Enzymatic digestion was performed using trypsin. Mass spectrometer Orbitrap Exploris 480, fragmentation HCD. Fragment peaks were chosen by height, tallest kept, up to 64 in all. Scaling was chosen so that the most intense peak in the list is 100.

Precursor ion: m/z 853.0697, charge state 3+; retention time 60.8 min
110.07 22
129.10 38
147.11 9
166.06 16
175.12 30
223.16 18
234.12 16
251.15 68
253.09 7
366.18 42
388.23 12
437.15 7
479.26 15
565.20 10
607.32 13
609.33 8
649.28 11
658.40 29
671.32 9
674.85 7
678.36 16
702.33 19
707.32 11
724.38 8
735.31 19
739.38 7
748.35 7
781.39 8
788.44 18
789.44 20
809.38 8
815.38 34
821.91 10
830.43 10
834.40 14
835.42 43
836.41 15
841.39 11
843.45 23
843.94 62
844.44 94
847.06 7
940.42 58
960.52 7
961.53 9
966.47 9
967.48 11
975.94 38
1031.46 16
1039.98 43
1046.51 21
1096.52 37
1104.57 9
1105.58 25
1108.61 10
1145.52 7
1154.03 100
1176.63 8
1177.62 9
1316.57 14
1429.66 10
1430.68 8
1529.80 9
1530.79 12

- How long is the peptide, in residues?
  21 amino acid residues.

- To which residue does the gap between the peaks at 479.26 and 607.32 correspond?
  Here the gap is 128.06, a match for glutamine (Q) with its residue mass of 128.06.

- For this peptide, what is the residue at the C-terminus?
  It is arginine (R).

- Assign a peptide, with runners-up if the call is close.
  {"LHDIQAPTYDC[Carbamidomethyl]NREPIMDVNR": "confident"}

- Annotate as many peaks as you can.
  * 175.12 = y1
* 388.23 = y3
* 844.44 = y7
* 702.33 = y11^2
* 940.42 = y15^2
* 975.94 = y16^2
* 1039.98 = y17^2
* 1096.52 = y18^2
* 1154.03 = y19^2
* 815.38 = y20^3
* 251.15 = b2
* 366.18 = b3
* 479.26 = b4
* 607.32 = b5
* 678.36 = b6
* 1031.46 = y17-17^2
* 1145.52 = y19-17^2
* 649.28 = b11-17^2
* 223.16 = a2
* 847.06 = precursor-18^3
* 253.09 = internal HD
* 110.07 = immonium H